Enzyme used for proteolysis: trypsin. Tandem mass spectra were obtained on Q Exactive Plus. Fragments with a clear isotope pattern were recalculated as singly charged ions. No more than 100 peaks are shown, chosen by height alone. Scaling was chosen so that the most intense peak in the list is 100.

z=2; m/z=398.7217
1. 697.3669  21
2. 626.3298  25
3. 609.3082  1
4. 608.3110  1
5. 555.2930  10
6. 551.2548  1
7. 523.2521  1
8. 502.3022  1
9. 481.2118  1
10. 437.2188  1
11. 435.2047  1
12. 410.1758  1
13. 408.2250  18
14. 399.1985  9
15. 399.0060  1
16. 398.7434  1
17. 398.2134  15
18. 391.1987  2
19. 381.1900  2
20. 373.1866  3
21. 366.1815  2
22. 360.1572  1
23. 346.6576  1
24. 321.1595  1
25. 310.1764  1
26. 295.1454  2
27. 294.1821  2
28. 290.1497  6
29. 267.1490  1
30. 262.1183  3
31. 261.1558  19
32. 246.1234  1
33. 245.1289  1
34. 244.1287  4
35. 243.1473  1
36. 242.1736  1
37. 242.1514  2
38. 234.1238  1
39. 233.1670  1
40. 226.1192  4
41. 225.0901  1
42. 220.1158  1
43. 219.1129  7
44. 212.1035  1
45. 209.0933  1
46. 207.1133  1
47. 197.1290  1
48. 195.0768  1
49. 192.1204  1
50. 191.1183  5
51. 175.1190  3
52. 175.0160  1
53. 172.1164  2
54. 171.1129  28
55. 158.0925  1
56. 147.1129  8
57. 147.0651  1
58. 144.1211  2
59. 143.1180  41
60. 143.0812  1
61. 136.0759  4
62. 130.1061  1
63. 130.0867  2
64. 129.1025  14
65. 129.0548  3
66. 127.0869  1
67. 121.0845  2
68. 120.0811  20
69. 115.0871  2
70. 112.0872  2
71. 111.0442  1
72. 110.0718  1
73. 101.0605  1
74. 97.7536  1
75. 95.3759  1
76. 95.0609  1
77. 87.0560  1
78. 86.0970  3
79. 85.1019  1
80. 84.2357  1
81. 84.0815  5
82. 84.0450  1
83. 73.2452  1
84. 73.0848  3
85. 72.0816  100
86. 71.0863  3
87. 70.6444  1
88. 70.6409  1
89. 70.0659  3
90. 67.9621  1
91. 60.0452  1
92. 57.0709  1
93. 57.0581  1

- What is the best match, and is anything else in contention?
  1. VAAFFNK 99%

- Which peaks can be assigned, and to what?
  immonium V = 72.0816, immonium V iso1 = 73.0848, immonium K-NH3 = 84.0815, immonium N = 87.0560, AA-CO internal = 115.0871, immonium F = 120.0811, immonium F iso1 = 121.0845, y1-H2O = 129.1025, y1-NH3 = 130.0867, y1-H2O iso1 = 130.1061, AA internal = 143.0812, a2 = 143.1180, a2 iso1 = 144.1211, y1 = 147.1129, b2 = 171.1129, b2 iso1 = 172.1164, AF-CO internal = 191.1183, AF-CO internal iso1 = 192.1204, AF internal = 219.1129, AF internal iso1 = 220.1158, FN-CO internal = 234.1238, b3 = 242.1514, y2-H2O = 243.1473, y2-NH3 = 244.1287, y2 = 261.1558, FN internal = 262.1183, FF-CO internal = 267.1490, AAF internal = 290.1497, FF internal = 295.1454, AFF internal = 366.1815, y3-NH3 = 391.1987, y3 = 408.2250, AAFF internal = 437.2188, y4 = 555.2930, y5-NH3 = 609.3082, y5 = 626.3298, y6 = 697.3669

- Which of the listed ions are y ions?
  y1, y2, y3, y4, y5 and y6.

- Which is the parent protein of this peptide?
  Beta-N-acetylhexosaminidase (BKM63_21930, A0A1J7BM64), residues 605 to 611 (other genes whose proteins hold it: 1).